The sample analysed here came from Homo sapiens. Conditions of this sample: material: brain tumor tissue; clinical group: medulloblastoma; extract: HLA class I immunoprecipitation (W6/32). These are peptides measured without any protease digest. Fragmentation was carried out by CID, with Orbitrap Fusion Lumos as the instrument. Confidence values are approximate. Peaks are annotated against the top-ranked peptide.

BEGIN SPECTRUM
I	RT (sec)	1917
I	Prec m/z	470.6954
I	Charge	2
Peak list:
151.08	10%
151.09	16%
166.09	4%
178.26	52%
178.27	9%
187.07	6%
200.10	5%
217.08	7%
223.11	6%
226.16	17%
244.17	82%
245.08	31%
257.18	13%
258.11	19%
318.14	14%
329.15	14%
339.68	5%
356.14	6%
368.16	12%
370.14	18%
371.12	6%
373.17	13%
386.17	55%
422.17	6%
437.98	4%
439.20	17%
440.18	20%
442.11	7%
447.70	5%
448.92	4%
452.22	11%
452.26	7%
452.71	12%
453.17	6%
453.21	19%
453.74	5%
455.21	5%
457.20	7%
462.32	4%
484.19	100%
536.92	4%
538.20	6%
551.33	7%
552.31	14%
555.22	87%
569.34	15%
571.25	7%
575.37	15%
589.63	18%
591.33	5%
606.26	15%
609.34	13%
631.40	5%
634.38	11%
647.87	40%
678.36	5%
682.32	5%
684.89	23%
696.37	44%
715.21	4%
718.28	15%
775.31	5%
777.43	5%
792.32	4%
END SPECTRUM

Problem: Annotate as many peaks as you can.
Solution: 166.09 [y1]; 223.11 [y2]; 370.14 [y3]; 484.19 [y4]; 555.22 [y5]; 187.07 [b2]; 258.11 [b3]; 386.17 [b4]; 457.20 [b5]; 571.25 [b6]; 718.28 [b7]; 775.31 [b8]; 538.20 [y5-NH3]; 368.16 [b4-H2O]; 439.20 [b5-H2O]; 440.18 [b5-NH3]; 329.15 [internal-EAQ]

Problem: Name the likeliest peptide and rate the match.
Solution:
* GEAQANM[+15.9949]GF (0.99)